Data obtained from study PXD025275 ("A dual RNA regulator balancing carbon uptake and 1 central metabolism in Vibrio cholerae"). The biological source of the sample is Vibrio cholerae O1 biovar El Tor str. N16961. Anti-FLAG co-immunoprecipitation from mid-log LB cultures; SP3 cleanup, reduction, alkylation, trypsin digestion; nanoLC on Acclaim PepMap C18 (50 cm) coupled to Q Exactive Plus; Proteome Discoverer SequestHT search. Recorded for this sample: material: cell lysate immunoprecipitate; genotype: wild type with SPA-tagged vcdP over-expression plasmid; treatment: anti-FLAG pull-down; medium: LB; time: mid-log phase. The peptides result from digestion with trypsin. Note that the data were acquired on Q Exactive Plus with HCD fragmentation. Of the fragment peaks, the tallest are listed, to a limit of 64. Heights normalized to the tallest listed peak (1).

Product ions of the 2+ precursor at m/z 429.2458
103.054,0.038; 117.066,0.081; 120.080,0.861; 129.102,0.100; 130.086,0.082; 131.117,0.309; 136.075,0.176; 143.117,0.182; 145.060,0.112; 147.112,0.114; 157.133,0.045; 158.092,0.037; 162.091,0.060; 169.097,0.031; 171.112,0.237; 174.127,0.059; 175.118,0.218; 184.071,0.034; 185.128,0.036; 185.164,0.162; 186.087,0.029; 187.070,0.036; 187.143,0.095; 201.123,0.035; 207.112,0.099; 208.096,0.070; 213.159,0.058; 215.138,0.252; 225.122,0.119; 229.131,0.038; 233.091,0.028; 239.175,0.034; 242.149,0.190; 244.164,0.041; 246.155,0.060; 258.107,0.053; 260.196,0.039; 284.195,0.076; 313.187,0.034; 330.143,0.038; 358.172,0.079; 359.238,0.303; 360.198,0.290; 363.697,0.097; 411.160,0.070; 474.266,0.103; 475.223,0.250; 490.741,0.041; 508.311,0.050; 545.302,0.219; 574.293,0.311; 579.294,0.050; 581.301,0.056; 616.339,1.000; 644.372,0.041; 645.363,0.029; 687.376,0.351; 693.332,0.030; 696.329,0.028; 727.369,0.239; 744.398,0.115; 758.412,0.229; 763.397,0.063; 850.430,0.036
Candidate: LQAADIAR
Posterior probability: 99%
Alternative assignments: nothing close
Explained intensity: 33%
Bonds covered: 7 of 7
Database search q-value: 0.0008
Protein's organism: Vibrio cholerae
Observed mass: 856.477 Da
Explained peaks: y1-NH3 (158.09), y1 (175.12), b2-NH3 (225.12), y2-NH3 (229.13), b2 (242.15), y2 (246.16), internal AAD (258.11), b3 (313.19), y3 (359.24), y7-H2O(2+) (363.70), y4 (474.27), y5 (545.30), y6 (616.34), y7-NH3 (727.37), y7 (744.40)